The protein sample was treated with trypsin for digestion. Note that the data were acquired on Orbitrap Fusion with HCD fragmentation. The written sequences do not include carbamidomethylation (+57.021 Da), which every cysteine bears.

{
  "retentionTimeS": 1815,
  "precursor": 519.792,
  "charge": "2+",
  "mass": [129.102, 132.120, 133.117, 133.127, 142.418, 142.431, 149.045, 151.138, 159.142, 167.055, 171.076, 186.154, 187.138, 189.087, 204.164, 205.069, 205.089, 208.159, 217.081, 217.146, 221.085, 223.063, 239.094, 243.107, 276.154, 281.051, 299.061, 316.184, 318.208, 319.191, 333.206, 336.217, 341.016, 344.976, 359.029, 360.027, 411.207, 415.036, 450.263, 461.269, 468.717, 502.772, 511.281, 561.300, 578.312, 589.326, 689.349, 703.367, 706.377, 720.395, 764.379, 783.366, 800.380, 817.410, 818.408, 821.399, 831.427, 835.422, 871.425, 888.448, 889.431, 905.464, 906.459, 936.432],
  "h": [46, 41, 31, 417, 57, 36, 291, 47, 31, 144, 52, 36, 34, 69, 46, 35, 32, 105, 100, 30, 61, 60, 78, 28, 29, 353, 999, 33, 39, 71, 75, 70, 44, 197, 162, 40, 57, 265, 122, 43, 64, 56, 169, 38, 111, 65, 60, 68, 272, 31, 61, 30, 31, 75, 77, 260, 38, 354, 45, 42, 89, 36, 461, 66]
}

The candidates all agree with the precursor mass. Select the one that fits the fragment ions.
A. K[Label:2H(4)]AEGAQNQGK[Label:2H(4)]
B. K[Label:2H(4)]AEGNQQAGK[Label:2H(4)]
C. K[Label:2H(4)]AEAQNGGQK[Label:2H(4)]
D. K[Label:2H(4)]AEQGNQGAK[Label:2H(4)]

Best fit: A
The b and y ion matches total 15 for A, 9 for B, 9 for C and 10 for D.

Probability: 99%
Annotated peaks:
y1+	151.14
y2+	208.16
y3+	336.22
y4+	450.26
y5+	578.31
y7+	706.38
y8+	835.42
y9+	906.46
b2+	204.16
b3+	333.21
b5+	461.27
b6+	589.33
b7+	703.37
b8+	831.43
b9+	888.45
y1-H2O+	133.13
y3-H2O+	318.21
y3-NH3+	319.19
y5-NH3+	561.30
y7-NH3+	689.35
y8-H2O+	817.41
y9-NH3+	889.43
b2-H2O+	186.15
b2-NH3+	187.14
b3-NH3+	316.18
b9-NH3+	871.43
precursor-NH3++	511.28
y8-H2O+ M+1	818.41